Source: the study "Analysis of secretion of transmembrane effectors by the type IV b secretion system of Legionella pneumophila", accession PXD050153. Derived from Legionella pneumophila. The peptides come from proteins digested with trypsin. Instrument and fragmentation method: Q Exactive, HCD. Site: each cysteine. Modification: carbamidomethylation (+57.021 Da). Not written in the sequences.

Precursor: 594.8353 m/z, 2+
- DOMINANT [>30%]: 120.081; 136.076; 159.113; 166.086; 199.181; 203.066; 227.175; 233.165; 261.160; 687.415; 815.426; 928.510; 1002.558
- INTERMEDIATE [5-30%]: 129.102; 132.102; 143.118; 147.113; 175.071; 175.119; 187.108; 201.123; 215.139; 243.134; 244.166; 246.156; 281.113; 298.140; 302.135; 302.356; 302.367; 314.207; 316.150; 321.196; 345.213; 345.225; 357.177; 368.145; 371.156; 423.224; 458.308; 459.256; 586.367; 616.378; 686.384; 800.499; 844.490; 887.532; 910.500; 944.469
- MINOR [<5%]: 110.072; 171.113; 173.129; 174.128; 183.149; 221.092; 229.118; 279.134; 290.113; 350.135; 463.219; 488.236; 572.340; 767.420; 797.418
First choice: FIIENINTPK
ID confidence: 0.99
Other possibilities: none in contention
Modifications: none
Calculated monoisotopic mass: 1187.6550 Da
Matched intensity: 38%
Protein match: Peptidase M12B domain-containing protein (JBJ86_13460, A0AAN5T1S5)
Protein positions: 711-720
Organism: Legionella pneumophila
Measured neutral mass: 1187.656 Da
Order not shown by the fragments: F1-I2
Ion assignments:
233.165 a2
120.081 imm(F)
928.510 y8
261.160 b2
815.426 y7
686.384 y6
244.166 y2
459.256 y4
147.113 y1
129.102 y1-H2O
357.177 IEN internal
345.213 y3
910.500 y8-H2O
797.418 y7-H2O
572.340 y5